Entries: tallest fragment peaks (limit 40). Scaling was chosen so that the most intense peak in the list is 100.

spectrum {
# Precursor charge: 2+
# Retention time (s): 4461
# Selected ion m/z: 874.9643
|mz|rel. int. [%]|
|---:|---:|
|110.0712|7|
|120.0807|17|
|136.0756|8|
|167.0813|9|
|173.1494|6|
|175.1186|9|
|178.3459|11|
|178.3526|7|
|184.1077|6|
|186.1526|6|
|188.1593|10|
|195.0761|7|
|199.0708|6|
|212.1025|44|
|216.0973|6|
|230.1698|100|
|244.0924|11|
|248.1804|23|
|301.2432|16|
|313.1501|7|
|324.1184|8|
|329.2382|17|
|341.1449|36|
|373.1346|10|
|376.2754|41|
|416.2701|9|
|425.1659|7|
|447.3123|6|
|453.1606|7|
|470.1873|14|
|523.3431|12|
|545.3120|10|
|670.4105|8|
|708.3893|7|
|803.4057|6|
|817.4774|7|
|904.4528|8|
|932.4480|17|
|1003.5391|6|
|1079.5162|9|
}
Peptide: [+229.1629]-VSESNGEFFFK[+229.1629] (confidence 99%)
Elemental formula: C76[13C]8H123N15[15N]2O23
Theoretical neutral mass: 1747.9187 Da
Bonds covered: 9 of 10
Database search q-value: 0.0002
From protein: Integrator complex subunit 2 (INTS2, Q9H0H0)
Protein's organism: Homo sapiens
Order taken from the database: S4-N5
Ions assigned: 120.08 = Imm-F, 230.17 = whole tag, 301.24 = a1, 329.24 = b1, 376.28 = y1, 416.27 = b2, 523.34 = y2, 545.31 = b3, 670.41 = y3, 803.41 = b6, 817.48 = y4, 904.45 = a7, 932.45 = b7, 1003.54 = y6, 1079.52 = b8

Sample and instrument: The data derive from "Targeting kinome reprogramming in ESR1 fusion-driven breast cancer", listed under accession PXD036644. Species listed for the study: Homo sapiens and Mus musculus. Conditions of this sample: material: patient-derived xenograft tumor; clinical group: ER-positive breast cancer; fraction: 05. Digestion protease: trypsin. Instrument: LTQ Orbitrap, HCD.